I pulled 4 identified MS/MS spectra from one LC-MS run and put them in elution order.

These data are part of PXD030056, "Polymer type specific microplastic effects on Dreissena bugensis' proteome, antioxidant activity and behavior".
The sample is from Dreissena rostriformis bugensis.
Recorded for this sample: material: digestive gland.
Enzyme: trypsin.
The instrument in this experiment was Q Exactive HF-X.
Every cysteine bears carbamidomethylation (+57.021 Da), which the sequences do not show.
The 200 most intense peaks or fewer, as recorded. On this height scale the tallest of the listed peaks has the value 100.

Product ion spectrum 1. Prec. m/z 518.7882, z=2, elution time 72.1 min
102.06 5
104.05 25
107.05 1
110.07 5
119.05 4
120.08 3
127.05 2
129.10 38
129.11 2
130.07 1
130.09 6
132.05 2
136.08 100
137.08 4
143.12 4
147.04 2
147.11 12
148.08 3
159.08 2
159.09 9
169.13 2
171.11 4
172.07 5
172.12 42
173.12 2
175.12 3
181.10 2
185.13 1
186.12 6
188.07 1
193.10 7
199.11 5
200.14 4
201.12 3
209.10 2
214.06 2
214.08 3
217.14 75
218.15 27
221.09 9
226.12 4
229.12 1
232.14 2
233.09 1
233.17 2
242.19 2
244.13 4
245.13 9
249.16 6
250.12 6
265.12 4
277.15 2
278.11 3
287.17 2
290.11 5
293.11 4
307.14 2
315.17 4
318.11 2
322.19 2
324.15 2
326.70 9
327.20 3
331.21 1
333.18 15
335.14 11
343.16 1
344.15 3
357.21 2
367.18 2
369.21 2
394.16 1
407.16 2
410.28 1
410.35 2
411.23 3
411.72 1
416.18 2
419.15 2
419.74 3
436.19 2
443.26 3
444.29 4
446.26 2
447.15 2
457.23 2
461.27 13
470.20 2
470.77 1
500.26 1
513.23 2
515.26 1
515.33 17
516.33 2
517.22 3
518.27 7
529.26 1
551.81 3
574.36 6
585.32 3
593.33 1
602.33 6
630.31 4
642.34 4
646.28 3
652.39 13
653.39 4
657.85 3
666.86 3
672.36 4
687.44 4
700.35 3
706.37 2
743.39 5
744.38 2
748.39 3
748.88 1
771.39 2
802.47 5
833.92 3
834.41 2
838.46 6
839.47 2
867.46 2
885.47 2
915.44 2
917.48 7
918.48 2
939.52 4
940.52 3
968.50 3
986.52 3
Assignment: PTWHAIVGR (confidence 90%)
Elemental formula: C48H73N15O11 | Residues whose order the peaks leave open: none
Identified fragments:
  175.12 y1
  232.14 y2
  331.21 y3
  444.29 y4
  515.33 y5
  652.39 y6
  326.70 y6++
  838.46 y7
  419.74 y7++
  939.52 y8
  199.11 b2
  706.37 b6
  411.23 y7-NH3++
  181.10 b2-H2O
  367.18 b3-H2O
  171.11 a2
  110.07 imm. H
  129.11 imm. R
  159.09 imm. W
  327.20 y6++ iso1
  653.39 y6 iso1
  839.47 y7 iso1
  940.52 y8 iso1

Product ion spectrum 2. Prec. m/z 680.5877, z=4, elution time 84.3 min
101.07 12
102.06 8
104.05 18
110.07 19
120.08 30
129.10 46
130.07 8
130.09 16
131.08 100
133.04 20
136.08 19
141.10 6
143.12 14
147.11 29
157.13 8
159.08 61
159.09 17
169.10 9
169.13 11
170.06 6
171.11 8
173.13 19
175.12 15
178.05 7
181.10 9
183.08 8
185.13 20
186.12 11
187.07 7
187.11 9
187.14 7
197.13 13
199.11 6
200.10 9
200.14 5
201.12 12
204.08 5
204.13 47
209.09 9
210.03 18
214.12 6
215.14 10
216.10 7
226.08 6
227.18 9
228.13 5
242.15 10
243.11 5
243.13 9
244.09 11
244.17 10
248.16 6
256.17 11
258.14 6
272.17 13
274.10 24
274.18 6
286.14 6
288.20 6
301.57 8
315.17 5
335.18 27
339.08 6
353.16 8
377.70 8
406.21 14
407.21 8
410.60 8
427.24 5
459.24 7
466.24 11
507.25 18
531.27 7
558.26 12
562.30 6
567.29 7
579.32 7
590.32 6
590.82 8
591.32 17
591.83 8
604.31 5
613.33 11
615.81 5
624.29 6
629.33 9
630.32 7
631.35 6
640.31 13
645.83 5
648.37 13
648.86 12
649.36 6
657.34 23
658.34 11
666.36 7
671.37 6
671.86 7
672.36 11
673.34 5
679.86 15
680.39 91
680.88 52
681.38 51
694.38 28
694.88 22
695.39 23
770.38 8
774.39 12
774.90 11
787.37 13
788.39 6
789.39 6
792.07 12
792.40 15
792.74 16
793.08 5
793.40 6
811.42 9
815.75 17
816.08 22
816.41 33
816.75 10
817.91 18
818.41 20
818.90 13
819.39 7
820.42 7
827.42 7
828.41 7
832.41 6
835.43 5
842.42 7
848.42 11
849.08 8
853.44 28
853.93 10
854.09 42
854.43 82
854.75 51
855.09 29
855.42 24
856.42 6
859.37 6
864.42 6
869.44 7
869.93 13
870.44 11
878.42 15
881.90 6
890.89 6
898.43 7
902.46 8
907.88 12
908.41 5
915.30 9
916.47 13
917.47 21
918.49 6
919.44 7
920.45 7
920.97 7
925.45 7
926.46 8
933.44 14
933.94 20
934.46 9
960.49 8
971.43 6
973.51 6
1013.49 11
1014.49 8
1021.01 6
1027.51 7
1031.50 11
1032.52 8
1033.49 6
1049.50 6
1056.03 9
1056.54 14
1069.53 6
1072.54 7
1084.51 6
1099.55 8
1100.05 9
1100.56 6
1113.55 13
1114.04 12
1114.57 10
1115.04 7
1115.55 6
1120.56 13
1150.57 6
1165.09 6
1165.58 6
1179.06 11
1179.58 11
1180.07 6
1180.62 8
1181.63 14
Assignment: TGDAGRVPVCASCGGPIRGPFVTAMGK via the M+1 peak (confidence 99%)
Elemental formula: C114H188N36O35S3 | Residues whose order the peaks leave open: T1-G2, G5-R6, G14-V22
Identified fragments:
  147.11 y1
  204.13 y2
  335.18 y3
  406.21 y4
  507.25 y5
  694.38 y14++
  774.39 y15++
  817.91 y16++
  933.44 y18++
  1031.50 y20++
  792.07 y23+++
  815.75 y24+++
  854.09 y25+++
  159.08 b2
  274.10 b3
  558.26 b6
  657.34 b7
  377.70 b8++
  853.44 b9
  427.24 b9++
  1013.49 b10
  1084.51 b11
  129.10 y1-H2O
  130.09 y1-NH3
  186.12 y2-H2O
  187.11 y2-NH3
  1072.54 y21-NH3++
  1150.57 y22-NH3++
  640.31 b7-NH3
  819.39 b17-H2O++
  131.08 a2
  244.09 internal GDA
  104.05 imm. M
  120.08 imm. F
  133.04 imm. C(cam)
  407.21 y4 iso1
  658.34 b7 iso1
  694.88 y14++ iso1
  792.40 y23+++ iso1
  792.74 y23+++ iso2
  793.08 y23+++ iso3
  816.08 y24+++ iso1
  816.41 y24+++ iso2
  816.75 y24+++ iso3
  818.41 y16++ iso1
  854.43 y25+++ iso1
  854.75 y25+++ iso2
  855.09 y25+++ iso3
  933.94 y18++ iso1
  1014.49 b10 iso1

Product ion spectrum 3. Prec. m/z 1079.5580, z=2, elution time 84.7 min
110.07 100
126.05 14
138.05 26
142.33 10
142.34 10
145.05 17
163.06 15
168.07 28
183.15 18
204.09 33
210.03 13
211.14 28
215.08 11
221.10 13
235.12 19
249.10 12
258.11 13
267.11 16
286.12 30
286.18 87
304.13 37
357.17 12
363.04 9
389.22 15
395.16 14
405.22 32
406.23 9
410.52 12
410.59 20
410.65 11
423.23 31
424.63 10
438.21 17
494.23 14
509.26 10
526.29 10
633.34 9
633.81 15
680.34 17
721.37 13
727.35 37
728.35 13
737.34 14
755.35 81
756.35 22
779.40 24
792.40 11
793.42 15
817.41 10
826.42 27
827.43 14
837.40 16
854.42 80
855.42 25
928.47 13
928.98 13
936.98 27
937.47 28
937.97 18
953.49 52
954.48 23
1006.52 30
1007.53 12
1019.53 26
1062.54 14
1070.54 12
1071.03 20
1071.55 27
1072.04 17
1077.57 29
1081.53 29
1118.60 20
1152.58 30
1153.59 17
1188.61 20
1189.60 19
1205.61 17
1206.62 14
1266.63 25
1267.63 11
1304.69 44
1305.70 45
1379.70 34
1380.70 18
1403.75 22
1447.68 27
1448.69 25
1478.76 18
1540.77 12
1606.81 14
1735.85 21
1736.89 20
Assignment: MTAISNHVVQAGGIVQEHPLG (confidence 99%)
Elemental formula: C93H152N28O29S | Residues whose order the peaks leave open: M1-A3, I4-H7, P19-G21
Identified fragments:
  286.18 y3
  423.23 y4
  680.34 y6
  779.40 y7
  1006.52 y10
  1077.57 y11
  1205.61 y12
  1304.69 y13
  1403.75 y14
  304.13 b3
  755.35 b7
  854.42 b8
  953.49 b9
  1081.53 b10
  1152.58 b11
  1266.63 b13
  633.81 b13++
  1379.70 b14
  1478.76 b15
  1606.81 b16
  1735.85 b17
  936.98 b18++
  405.22 y4-H2O
  1188.61 y12-NH3
  215.08 b2-H2O
  286.12 b3-H2O
  737.34 b7-H2O
  837.40 b8-NH3
  928.47 b18-NH3++
  727.35 a7
  826.42 a8
  1070.54 precursor-H2O++
  1071.03 precursor-NH3++
  183.15 internal PL-CO
  211.14 internal PL
  235.12 internal HP
  249.10 internal EH-H2O
  258.11 internal QE
  267.11 internal EH
  357.17 internal VQE
  395.16 internal QEH
  494.23 internal VQEH
  110.07 imm. H
  406.23 y4-H2O iso1
  728.35 a7 iso1
  756.35 b7 iso1
  827.43 a8 iso1
  855.42 b8 iso1
  928.98 b18-NH3++ iso1
  937.47 b18++ iso1
  937.97 b18++ iso2
  954.48 b9 iso1
  1007.53 y10 iso1
  1153.59 b11 iso1
  1206.62 y12 iso1
  1267.63 b13 iso1
  1305.70 y13 iso1
  1380.70 b14 iso1

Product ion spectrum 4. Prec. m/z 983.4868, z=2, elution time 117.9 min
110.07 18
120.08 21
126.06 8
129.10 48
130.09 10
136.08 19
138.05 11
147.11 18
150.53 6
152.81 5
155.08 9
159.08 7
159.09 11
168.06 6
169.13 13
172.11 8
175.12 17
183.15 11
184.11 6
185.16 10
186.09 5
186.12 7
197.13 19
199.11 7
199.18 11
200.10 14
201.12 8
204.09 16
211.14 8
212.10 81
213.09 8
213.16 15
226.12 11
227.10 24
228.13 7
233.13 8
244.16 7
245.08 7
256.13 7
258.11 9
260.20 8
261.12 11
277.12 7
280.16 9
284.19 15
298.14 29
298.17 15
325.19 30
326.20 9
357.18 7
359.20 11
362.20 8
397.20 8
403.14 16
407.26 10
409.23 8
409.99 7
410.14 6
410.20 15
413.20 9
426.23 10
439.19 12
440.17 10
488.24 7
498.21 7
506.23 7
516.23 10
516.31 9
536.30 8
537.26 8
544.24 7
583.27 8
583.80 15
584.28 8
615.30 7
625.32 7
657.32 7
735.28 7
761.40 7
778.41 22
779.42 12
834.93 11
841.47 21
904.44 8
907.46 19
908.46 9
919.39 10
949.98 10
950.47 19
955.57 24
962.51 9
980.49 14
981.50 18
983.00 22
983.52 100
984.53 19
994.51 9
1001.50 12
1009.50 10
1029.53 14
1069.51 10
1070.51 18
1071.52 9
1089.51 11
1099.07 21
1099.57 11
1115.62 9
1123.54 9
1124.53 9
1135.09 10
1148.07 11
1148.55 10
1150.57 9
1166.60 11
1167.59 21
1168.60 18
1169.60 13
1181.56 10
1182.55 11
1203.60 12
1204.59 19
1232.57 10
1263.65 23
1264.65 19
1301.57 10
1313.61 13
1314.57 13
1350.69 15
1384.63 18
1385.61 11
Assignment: GTEDIVSPHGMPLDLLDR via the M+1 peak (confidence 90%)
Elemental formula: C84H137N23O29S | Residues whose order the peaks leave open: G1-T2, E3-D4, G10-M11, P12-D14, L15-D17
Identified fragments:
  175.12 y1
  516.31 y4
  841.47 y7
  1029.53 y9
  1166.60 y10
  583.80 y10++
  1263.65 y11
  1350.69 y12
  159.08 b2
  403.14 b4
  516.23 b5
  615.30 b6
  498.21 b5-H2O
  110.07 imm. H
  1264.65 y11 iso1